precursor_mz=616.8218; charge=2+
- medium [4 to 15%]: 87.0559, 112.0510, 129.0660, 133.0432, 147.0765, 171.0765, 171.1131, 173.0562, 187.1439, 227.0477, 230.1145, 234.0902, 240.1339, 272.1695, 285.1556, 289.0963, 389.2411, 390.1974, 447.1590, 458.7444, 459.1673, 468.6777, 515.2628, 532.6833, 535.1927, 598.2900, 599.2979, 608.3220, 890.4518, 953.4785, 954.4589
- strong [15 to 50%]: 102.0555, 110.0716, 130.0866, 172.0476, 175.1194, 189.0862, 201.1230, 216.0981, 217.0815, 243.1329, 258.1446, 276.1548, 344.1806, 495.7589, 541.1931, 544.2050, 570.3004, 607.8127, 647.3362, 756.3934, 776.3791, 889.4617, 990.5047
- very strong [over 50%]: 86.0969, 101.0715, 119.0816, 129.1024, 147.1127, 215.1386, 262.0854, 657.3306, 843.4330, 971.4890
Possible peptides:
1) LETLEKENEK - 99%
Error: -0.4 ppm; Intensity explained: 44%; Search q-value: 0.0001; Protein: Ankyrin repeat protein 1 (GL50803_009720, A8B5M0); Taxon: Giardia intestinalis; Neutral mass: 1231.629 Da
Fragment annotation:
* 86.0969 = imm. L/I
* 87.0559 = imm. N
* 102.0555 = imm. E
* 129.1024 = y1-H2O
* 130.0866 = y1-NH3
* 147.1127 = y1
* 215.1386 = a2
* 243.1329 = b2
* 258.1446 = y2-H2O
* 276.1548 = y2
* 344.1806 = b3
* 390.1974 = y3
* 495.7589 = y8²⁺
* 607.8127 = precursor-H2O²⁺
* 647.3362 = y5
* 776.3791 = y6
* 843.4330 = b7
* 889.4617 = y7
* 990.5047 = y8

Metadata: The sample comes from Giardia lamblia ATCC 50803. Sample conditions: material: trophozoite cells; medium: TYI-S-33; strain: WB-C6; genotype: parental, metronidazole sensitive. The proteins had been digested by trypsin. Instrument: Q Exactive Plus, HCD.